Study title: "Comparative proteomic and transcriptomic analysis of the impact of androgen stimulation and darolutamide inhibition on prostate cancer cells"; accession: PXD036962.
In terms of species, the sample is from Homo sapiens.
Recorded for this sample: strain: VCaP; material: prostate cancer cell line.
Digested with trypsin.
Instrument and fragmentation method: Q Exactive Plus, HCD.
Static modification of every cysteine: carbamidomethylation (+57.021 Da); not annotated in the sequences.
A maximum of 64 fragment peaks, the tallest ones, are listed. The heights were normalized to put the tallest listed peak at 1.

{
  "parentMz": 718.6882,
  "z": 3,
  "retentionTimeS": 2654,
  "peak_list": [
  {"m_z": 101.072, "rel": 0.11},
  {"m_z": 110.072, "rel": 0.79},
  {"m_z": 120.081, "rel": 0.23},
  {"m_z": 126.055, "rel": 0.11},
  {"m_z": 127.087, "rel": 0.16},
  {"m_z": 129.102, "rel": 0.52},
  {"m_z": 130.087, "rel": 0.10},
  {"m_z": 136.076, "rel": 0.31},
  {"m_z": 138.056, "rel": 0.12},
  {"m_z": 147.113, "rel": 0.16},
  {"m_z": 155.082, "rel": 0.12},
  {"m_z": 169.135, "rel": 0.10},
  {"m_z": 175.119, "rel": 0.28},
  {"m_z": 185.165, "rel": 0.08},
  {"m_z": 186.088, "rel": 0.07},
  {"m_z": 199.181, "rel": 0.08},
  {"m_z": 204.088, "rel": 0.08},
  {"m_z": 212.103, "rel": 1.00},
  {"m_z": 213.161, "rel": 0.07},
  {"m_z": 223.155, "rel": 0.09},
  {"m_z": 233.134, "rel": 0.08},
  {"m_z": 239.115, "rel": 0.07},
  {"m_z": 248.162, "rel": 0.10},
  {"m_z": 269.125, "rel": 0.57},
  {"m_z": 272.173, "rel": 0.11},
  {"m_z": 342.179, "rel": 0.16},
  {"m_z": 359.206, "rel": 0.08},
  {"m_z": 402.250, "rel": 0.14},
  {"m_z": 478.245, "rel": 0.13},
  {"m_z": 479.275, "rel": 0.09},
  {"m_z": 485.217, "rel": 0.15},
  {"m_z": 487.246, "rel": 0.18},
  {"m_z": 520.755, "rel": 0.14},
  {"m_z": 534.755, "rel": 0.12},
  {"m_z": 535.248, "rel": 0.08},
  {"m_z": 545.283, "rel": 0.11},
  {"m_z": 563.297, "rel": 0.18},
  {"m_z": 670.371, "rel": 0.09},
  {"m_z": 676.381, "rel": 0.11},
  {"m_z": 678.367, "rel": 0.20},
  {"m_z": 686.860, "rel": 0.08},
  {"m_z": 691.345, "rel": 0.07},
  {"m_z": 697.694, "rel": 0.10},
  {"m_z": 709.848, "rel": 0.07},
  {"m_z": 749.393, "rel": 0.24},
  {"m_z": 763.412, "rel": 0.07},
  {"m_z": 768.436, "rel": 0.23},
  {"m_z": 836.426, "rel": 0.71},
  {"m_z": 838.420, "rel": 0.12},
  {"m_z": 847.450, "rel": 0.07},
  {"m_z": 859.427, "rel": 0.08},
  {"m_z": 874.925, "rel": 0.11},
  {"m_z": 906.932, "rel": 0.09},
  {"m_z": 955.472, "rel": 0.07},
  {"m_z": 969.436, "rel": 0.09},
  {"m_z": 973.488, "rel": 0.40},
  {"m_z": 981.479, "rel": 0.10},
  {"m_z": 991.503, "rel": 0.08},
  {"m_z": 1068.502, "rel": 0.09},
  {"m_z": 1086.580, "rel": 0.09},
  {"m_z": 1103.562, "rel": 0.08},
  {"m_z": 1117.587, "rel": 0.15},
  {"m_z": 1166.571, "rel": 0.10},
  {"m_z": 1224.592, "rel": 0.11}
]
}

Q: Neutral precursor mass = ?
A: Applying (m/z − 1.00728) × 3 yields 2153.043 Da.

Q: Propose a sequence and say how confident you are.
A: KNVHM[Oxidation]NDNVLHSAFEVGAR 99%

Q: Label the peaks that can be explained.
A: 110.072 Imm-H, 120.081 Imm-F, 175.119 y1, 402.250 y4, 478.245 y9-H2O²⁺, 479.275 b4, 485.217 b8²⁺, 487.246 y9²⁺, 534.755 b9²⁺, 678.367 y6, 749.393 y7, 836.426 y8, 906.932 y16²⁺, 955.472 y9-H2O, 969.436 b8, 973.488 y9, 981.479 b18-H2O²⁺, 1068.502 b9, 1086.580 y10, 1117.587 b10-CH4SO

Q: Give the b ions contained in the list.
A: b4, b8 and b9.

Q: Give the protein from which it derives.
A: GDP-L-fucose synthase (GFUS, Q13630), residues 89 to 107.